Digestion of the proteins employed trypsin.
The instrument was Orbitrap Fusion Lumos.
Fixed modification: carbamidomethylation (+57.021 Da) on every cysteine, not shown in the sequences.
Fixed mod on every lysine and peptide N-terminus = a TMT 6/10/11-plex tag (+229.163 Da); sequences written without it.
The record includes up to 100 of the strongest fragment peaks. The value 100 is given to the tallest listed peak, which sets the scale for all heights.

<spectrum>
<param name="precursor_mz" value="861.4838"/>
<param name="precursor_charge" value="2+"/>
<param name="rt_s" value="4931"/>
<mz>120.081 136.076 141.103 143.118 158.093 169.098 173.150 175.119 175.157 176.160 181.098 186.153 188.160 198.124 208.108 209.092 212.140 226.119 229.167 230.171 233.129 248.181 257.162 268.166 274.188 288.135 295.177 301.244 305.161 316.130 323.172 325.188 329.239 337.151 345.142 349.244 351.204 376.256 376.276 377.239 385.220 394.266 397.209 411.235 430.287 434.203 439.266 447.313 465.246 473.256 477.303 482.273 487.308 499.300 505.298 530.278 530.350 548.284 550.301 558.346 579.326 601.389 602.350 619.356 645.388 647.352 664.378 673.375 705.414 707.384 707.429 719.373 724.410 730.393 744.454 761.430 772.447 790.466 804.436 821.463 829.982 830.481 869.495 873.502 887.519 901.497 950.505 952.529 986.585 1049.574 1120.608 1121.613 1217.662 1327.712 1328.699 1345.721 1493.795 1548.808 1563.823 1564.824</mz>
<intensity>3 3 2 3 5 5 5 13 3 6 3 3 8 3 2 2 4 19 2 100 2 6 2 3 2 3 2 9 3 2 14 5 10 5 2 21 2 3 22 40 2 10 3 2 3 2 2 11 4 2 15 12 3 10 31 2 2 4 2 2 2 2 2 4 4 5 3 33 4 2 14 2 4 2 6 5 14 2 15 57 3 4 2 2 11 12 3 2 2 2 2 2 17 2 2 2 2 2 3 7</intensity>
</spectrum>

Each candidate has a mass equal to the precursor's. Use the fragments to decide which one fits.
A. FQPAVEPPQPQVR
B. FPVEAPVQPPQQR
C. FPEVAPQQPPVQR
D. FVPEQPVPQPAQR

A
Matching b and y ions: 15 for A, 4 for B, 6 for C and 4 for D.

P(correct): 99%
Fragment assignments: imm. F = 120.081; internal PA-CO = 141.103; y1-NH3 = 158.093; internal PA = 169.098; y1 = 175.119; internal QP-CO = 198.124; internal QP = 226.119; tag ion = 230.171; y2-NH3 = 257.162; internal PAV = 268.166; y2 = 274.188; internal PPQ = 323.172; internal PQV = 325.188; a1 = 349.244; b1 = 377.239; y3-NH3 = 385.220; internal PAVE = 397.209; y7^2+ = 411.235; a2 = 477.303; y4-NH3 = 482.273; y4 = 499.300; b2 = 505.298; internal PPQPQ = 548.284; internal PQPQV = 550.301; b3 = 602.350; internal PPQPQV = 647.352; y6-NH3 = 707.384; y6 = 724.410; y7-NH3 = 804.436; y7 = 821.463; a6 = 873.502; b6 = 901.497; y8 = 950.505; y9 = 1049.574; y10 = 1120.608; y10 iso1 = 1121.613; y11 = 1217.662; y12-H2O = 1327.712; y12-NH3 = 1328.699; y12 = 1345.721
Probable second peptide in the scan: VTGADVPM[Oxidation]PYAK (2+, m/z 861.98): y1 = 376.276; b2 = 430.287; y2 = 447.313; b3 = 487.308; b4 = 558.346; b5 = 673.375; y4 = 707.429; b7 = 869.495